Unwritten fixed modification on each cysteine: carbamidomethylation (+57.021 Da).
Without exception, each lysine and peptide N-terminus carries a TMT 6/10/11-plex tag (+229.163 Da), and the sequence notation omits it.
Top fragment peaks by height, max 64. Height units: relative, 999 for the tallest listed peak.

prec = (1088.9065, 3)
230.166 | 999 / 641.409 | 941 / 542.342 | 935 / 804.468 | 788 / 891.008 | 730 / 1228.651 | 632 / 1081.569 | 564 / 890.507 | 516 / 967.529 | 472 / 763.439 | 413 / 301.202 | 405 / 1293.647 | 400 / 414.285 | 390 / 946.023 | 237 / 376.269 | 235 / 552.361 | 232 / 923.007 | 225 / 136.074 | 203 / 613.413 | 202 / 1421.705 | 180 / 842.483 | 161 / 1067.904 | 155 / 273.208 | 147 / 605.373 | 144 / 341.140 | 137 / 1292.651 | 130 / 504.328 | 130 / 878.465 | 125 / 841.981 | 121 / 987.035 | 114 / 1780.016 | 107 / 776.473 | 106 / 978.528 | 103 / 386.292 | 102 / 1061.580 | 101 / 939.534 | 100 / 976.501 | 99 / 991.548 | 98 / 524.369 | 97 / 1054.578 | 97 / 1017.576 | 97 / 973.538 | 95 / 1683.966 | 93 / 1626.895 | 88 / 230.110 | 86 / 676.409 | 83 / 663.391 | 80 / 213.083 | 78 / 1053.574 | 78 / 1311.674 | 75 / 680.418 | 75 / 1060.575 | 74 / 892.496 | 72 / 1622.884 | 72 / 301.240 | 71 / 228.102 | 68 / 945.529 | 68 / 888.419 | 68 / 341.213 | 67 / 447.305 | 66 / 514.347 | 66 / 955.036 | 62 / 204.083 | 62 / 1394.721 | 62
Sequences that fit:
* AIQVYYNPDQPPKPGM(+15.99)IDSATQK - 99%
Mods: oxidation on M16; Formula: C138[13C]12H237N32[15N]3O43S; Precursor mass error: -15.1 ppm; Matched intensity: 74%; Bond coverage: 17 of 22; Precursor neutral mass: 3263.698 Da; Residues whose order the peaks leave open: P8-D9, P11-K13, P14-M16
Peak identities: 136.074 -> immonium Y, 213.083 -> PD internal, 230.110 -> TQ internal, 230.166 -> tag ion, 273.208 -> a1, 301.202 -> b1, 341.140 -> PDQ internal, 341.213 -> IQV internal, 376.269 -> y1, 386.292 -> a2, 414.285 -> b2, 504.328 -> y2, 514.347 -> a3, 542.342 -> b3, 552.361 -> PPK internal, 605.373 -> y3, 613.413 -> a4, 641.409 -> b4, 676.409 -> y4, 680.418 -> QPPK internal, 763.439 -> y5, 776.473 -> a5, 804.468 -> b5, 878.465 -> y6, 892.496 -> PDQPPK internal, 939.534 -> a6, 967.529 -> b6, 973.538 -> y7-H2O, 978.528 -> b13-NH3++, 987.035 -> b13++, 991.548 -> y7, 1053.574 -> a7, 1054.578 -> a7 isotope, 1081.569 -> b7, 1228.651 -> y10-CH4SO, 1292.651 -> y10, 1293.647 -> b9, 1421.705 -> b10, 1780.016 -> y13-CH4SO

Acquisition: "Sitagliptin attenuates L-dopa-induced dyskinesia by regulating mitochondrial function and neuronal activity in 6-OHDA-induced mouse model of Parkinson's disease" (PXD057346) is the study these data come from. Organism(s): Mus musculus. Experimental condition: run type: fraction series; material: striatum; mixed conditions: vehicle + L-dopa and sitagliptin + L-dopa; fraction: fraction 09. Cleaved with trypsin. Instrument and fragmentation method: Orbitrap Exploris 240, HCD.